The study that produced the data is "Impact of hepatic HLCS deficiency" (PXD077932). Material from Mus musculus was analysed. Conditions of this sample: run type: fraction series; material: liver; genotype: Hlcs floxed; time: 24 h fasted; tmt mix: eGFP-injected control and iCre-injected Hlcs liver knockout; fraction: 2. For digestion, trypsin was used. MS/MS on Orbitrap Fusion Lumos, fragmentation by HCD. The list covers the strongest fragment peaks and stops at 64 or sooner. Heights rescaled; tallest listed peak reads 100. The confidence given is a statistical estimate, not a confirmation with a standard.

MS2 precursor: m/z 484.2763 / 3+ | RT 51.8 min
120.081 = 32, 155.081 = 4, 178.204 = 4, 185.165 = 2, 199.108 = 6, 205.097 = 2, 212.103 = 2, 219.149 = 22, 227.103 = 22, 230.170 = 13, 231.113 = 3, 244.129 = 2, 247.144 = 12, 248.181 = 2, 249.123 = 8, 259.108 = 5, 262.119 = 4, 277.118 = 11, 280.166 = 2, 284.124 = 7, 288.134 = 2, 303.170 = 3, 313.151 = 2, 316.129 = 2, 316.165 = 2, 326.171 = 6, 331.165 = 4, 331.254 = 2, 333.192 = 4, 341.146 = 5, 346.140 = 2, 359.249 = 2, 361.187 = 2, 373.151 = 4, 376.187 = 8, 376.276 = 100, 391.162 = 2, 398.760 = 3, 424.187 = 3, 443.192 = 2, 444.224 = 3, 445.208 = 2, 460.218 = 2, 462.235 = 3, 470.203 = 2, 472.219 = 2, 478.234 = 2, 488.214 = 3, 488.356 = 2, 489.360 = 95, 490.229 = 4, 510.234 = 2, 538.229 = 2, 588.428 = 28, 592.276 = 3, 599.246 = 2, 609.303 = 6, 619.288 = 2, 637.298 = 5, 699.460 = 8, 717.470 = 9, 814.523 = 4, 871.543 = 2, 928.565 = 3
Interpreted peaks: imm F = 120.08; internal-GP = 155.08; internal-PE-28 = 199.11; internal-FG = 205.10; internal-GGP = 212.10; a2 = 219.15; internal-PE = 227.10; cleaved tag = 230.17; b2 = 247.14; internal-FE-28 = 249.12; internal-FE-18 = 259.11; internal-FGG = 262.12; internal-FE = 277.12; internal-GPE = 284.12; internal-PEV = 326.17; internal-GGPE = 341.15; y1-17 = 359.25; b3 = 376.19; y1 = 376.28; internal-EFGG = 391.16; y5-18^2+ = 398.76; internal-FEF = 424.19; y2 = 489.36; y3 = 588.43; a6 = 609.30; b6-18 = 619.29; b6 = 637.30; y4-18 = 699.46; y4 = 717.47; y5 = 814.52; y6 = 871.54; y7 = 928.57
Rank 1: VFEFGGPEVLK(+229.16)
Match probability: 99%
PTMs: a TMT 6/10/11-plex tag on K11
Explained intensity: 85%
Cleavages seen: 9 of 10
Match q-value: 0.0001
Protein's organism: Mus musculus
Observed mass: 1449.807 Da
Order not shown by the fragments: V1-F2